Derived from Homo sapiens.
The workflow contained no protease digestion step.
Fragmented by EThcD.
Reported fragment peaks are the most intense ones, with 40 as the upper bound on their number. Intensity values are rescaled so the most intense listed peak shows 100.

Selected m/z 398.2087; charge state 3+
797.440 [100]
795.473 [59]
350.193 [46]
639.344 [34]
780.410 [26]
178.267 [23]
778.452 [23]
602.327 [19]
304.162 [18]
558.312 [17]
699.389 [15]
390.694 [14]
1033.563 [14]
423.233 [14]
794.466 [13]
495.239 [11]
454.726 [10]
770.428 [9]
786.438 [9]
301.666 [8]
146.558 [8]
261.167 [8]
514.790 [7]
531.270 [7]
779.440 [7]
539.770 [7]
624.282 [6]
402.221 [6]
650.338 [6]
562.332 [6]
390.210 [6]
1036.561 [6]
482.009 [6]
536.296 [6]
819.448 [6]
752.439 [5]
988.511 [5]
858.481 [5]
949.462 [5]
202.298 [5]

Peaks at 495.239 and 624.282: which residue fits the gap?
Subtraction gives 129.043, which matches the residue mass of glutamate (E) (129.043).

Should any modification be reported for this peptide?
Yes, specifically oxidation on M3.

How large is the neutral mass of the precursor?
Subtract 1.00728 from the m/z and multiply the result by 3: 1191.604 Da.

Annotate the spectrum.
* 949.462 = y8
* 699.389 = z6
* 350.193 = z6 2+
* 786.438 = z7 +S
* 531.270 = b9 2+
* 261.167 = c2 +SR
* 495.239 = c4 +M[Oxidation]S
* 624.282 = c5 +E
* 390.694 = c6 2+ +R
* 454.726 = c7 2+ +Q
* 539.770 = c9 2+ +VA

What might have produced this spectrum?
SRM[Oxidation]SERQVAL (prob. 99%)

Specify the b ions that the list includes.
b9.